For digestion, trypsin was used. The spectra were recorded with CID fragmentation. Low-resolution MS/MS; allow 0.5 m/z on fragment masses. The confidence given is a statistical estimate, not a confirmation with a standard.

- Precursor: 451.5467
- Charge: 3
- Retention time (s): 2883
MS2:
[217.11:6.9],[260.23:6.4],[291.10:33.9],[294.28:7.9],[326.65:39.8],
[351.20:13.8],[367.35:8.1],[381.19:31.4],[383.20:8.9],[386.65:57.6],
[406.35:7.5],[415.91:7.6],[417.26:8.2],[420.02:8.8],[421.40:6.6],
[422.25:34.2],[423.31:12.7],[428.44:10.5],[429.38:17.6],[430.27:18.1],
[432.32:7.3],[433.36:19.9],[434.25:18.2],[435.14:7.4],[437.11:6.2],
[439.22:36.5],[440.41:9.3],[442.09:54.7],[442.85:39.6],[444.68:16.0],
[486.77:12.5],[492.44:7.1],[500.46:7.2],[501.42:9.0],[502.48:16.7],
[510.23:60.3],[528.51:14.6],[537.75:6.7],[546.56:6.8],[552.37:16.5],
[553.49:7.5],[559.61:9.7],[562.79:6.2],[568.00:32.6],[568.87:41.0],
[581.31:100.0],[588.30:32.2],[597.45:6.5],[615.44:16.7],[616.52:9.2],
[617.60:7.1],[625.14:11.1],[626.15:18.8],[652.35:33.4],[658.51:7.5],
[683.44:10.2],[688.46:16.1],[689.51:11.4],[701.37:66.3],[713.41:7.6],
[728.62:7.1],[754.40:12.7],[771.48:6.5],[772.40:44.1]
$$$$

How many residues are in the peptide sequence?
Residues: 12.

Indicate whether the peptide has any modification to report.
Yes. Modification list: oxidation on M11.

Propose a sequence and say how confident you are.
SELEELAAESM[+15.9949]K
Assignment confidence: secure

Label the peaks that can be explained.
* 294.28 = y2
* 381.19 = y3
* 510.23 = y4
* 581.31 = y5
* 652.35 = y6
* 326.65 = y6++
* 383.20 = y7++
* 568.87 = y10++
* 217.11 = b2
* 588.30 = b5
* 701.37 = b6
* 351.20 = b6++
* 772.40 = b7
* 386.65 = b7++
* 422.25 = b8++
* 486.77 = b9++
* 754.40 = b7-H2O

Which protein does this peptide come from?
ABC-type glycerol-3-phosphate transport system, substrate-binding protein (SAMN02745229_00490, A0A1M5T5D0, Butyrivibrio fibrisolvens), residues 650 to 661.

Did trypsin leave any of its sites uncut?
It has none.